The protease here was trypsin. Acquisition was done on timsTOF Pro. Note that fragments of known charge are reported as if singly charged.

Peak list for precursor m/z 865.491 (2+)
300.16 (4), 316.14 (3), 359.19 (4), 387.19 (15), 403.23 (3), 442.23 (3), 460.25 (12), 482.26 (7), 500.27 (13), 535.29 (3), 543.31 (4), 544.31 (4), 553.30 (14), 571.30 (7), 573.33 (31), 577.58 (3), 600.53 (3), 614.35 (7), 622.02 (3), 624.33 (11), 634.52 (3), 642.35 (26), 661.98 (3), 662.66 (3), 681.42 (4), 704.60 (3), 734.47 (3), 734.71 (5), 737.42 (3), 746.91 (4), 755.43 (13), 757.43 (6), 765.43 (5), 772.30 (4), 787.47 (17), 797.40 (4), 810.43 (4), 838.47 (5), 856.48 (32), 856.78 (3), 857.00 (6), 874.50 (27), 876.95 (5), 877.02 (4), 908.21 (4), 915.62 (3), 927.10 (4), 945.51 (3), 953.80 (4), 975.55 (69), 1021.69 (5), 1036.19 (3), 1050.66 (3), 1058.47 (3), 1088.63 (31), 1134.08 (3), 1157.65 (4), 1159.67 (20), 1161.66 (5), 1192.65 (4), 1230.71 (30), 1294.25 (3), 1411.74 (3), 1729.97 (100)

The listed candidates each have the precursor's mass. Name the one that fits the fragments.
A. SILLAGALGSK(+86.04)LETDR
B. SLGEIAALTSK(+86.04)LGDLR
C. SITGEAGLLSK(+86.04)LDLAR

(B)
Totals of matched b and y ions: 1 for A, 17 for B and 2 for C.

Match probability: 0.90
Marked peaks: internal-LGE = 300.16 | a4 = 359.19 | b4 = 387.19 | y3 = 403.23 | y4 = 460.25 | b5-H2O = 482.26 | b5 = 500.27 | a6 = 543.31 | b6-H2O = 553.30 | b6 = 571.30 | y5 = 573.33 | a7 = 614.35 | b7-H2O = 624.33 | b7 = 642.35 | b8-H2O = 737.42 | b8 = 755.43 | y14++ = 765.43 | y6 = 787.47 | b9-H2O = 838.47 | b9 = 856.48 | y7 = 874.50 | y8 = 975.55 | y9 = 1088.63 | b11 = 1157.65 | y10 = 1159.67 | y11 = 1230.71 | precursor = 1729.97